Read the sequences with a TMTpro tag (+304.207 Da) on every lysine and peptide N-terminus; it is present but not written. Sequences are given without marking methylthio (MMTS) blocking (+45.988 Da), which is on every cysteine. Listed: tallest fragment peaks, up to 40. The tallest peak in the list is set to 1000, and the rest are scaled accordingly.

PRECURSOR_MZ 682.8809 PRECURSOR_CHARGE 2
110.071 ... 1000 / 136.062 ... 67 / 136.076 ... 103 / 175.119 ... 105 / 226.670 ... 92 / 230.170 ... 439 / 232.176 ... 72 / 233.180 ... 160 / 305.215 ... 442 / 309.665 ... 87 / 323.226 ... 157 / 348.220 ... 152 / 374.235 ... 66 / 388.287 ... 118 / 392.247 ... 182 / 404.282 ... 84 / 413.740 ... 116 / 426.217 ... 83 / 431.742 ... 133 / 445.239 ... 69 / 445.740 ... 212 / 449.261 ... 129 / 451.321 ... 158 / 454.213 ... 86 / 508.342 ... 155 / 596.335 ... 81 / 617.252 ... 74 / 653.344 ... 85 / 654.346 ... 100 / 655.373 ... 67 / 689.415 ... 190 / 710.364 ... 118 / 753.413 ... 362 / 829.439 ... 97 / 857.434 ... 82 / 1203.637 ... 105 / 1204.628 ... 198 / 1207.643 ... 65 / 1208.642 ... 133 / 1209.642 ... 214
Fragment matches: 305.215: tag ion, 392.247: b1, 451.321: y1, 508.342: y2, 710.364: b5, 829.439: a6, 653.344: b4, 857.434: b6
Best candidate: SSSSGFGK
Conf.: probable
Close rivals: none
Mods: only the fixed ones; Theoretical neutral mass: 1363.7593 Da; Mass error: -8.8 ppm; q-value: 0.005; Protein's organism: Homo sapiens; Termini: one end was not made by the enzyme

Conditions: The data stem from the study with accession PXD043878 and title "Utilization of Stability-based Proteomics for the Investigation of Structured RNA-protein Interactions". The sample is from Homo sapiens. Recorded for this sample: strain: LNCaP; material: nuclear lysate. The protease here was trypsin. Instrument: Orbitrap Exploris 480, HCD.